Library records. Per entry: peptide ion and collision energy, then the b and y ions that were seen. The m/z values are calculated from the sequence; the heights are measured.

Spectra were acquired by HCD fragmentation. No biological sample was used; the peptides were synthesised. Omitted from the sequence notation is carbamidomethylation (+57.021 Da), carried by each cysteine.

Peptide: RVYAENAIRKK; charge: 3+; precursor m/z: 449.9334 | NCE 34
147.113 23 (y1),
256.177 17 (b2),
275.208 9 (y2),
308.219 15 (y5++),
365.240 13 (y6++),
419.240 51 (b3),
431.309 22 (y3),
490.277 100 (b4),
544.393 40 (y4),
601.344 35 (b10++),
615.430 47 (y5),
619.320 77 (b5),
729.473 35 (y6),
733.363 25 (b6)

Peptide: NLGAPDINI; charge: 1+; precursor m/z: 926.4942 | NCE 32
228.134 95 (b2),
246.145 18 (y2),
285.156 74 (b3),
356.193 25 (b4),
359.229 15 (y3),
474.256 2 (y4),
568.273 5 (b6),
571.309 100 (y5),
642.346 7 (y6),
681.357 7 (b7),
699.367 1 (y7),
795.400 2 (b8)

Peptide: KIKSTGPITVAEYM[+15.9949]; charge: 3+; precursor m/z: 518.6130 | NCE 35
166.053 100 (y1),
242.186 5 (b2),
329.117 36 (y2),
356.721 8 (b7++),
370.281 2 (b3),
413.263 4 (b8++),
458.159 1 (y3),
463.787 8 (b9++),
513.321 9 (b10++),
529.196 2 (y4),
548.840 7 (b11++),
558.361 2 (b5),
613.361 5 (b12++),
615.382 5 (b6),
694.893 1 (b13++),
712.435 1 (b7),
825.519 6 (b8),
926.567 4 (b9),
1025.635 3 (b10),
1096.672 1 (b11),
1225.715 2 (b12)

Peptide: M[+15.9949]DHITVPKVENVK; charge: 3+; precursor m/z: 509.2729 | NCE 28
147.113 14 (y1),
246.181 2 (y2),
263.070 7 (b2),
294.671 2 (y5++),
307.634 3 (b5++),
357.168 1 (b6++),
358.719 3 (y6++),
360.224 4 (y3),
400.129 7 (b3),
405.694 1 (b7++),
407.245 100 (y7++),
456.779 5 (y8++),
469.742 1 (b8++),
489.267 14 (y4),
507.303 9 (y9++),
513.213 9 (b4),
519.276 4 (b9++),
563.845 13 (y10++),
583.797 3 (b10++),
588.335 39 (y5),
614.260 19 (b5),
632.375 18 (y11++),
640.819 5 (b11++),
689.888 8 (y12++),
713.329 34 (b6),
716.430 13 (y6),
810.381 1 (b7),
813.483 28 (y7),
912.551 1 (y8),
938.476 1 (b8),
1013.599 3 (y9)

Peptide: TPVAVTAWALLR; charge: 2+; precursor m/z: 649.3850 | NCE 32
175.119 10 (y1),
199.108 31 (b2),
288.203 4 (y2),
298.176 34 (b3),
369.213 46 (b4),
401.287 4 (y3),
468.282 13 (b5),
472.324 10 (y4),
569.329 2 (b6),
598.861 10 (y11++),
640.366 6 (b7),
658.404 27 (y5),
729.441 30 (y6),
830.488 98 (y7),
897.483 1 (b9),
929.557 63 (y8),
1000.594 100 (y9),
1099.662 36 (y10),
1196.715 3 (y11)

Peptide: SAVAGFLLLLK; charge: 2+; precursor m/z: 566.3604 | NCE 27
147.113 5 (y1),
159.076 34 (b2),
258.145 50 (b3),
260.197 6 (y2),
329.182 12 (b4),
373.281 8 (y3),
373.762 1 (y6++),
386.203 2 (b5),
437.792 1 (y8++),
486.365 7 (y4),
487.326 11 (y9++),
522.844 1 (y10++),
533.272 1 (b6),
599.449 8 (y5),
646.356 2 (b7),
746.517 11 (y6),
759.440 1 (b8),
803.539 82 (y7),
872.524 1 (b9),
874.576 100 (y8),
973.644 26 (y9),
1044.682 1 (y10)